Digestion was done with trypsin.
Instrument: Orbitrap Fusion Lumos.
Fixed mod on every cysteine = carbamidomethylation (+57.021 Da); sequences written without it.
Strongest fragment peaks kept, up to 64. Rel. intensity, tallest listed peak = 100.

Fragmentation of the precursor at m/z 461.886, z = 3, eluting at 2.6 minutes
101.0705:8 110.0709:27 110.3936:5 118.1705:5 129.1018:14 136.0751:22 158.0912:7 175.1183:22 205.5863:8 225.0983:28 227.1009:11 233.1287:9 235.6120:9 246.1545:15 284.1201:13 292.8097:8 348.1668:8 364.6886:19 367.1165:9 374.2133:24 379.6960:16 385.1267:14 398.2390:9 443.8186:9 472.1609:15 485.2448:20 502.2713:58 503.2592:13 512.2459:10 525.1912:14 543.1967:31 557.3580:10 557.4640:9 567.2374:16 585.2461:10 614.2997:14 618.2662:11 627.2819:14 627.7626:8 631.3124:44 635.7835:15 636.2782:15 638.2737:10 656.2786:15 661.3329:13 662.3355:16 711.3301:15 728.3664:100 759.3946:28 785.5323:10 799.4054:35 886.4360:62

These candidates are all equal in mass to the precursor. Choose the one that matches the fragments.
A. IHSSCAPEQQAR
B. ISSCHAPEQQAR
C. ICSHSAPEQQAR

The answer is C. b and y ions matched in the spectrum: 11 for A, 11 for B and 13 for C.

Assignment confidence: almost certain, 99%
Assignments: 101.0705 [imm Q]; 110.0709 [imm H]; 158.0912 [y1-NH3]; 175.1183 [y1]; 225.0983 [internal-SH]; 227.1009 [internal-PE]; 246.1545 [y2]; 284.1201 [b5-H2O++]; 364.6886 [y6++]; 367.1165 [internal-CSH-H2O]; 374.2133 [y3]; 385.1267 [internal-CSH]; 472.1609 [internal-CSHS]; 485.2448 [y4-NH3]; 502.2713 [y4]; 512.2459 [y9++]; 567.2374 [b5-H2O]; 585.2461 [b5]; 631.3124 [y5]; 635.7835 [y11++]; 638.2737 [b6-H2O]; 656.2786 [b6]; 711.3301 [y6-NH3]; 728.3664 [y6]; 799.4054 [y7]; 886.4360 [y8]